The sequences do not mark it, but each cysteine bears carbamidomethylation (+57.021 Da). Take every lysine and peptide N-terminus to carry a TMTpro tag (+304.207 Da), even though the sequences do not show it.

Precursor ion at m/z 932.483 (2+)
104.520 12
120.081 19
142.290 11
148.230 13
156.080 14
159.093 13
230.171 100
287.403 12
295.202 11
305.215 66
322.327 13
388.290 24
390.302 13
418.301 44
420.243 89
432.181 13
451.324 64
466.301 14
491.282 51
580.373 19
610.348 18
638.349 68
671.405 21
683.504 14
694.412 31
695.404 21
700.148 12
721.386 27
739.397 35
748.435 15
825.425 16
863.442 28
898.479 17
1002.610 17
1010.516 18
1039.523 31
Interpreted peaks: y1 +K (451.324), y2 +E (580.373), y3 +N (694.412), b1 +D (420.243), b2 +A (491.282), b3 +F (638.349), b4 +T (739.397), b6 +WN (1039.523), b4-H2O (721.386), a3 (610.348), imm(F) (120.081), imm(W) (159.093), tag ion (305.215)
Potential peptides:
1) DAFTWNMNEK 0.99
Elemental formula: C71[13C]14H128N16[15N]4O24S
Bond coverage: 8 of 9
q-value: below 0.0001
Protein's organism: Mus musculus
Residues whose order the peaks leave open: W5-N6

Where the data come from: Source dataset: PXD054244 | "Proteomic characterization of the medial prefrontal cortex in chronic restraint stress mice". Species sampled: Mus musculus. Sample details: material: medial prefrontal cortex. The proteins were cleaved with trypsin. Data acquired on Orbitrap Fusion Lumos.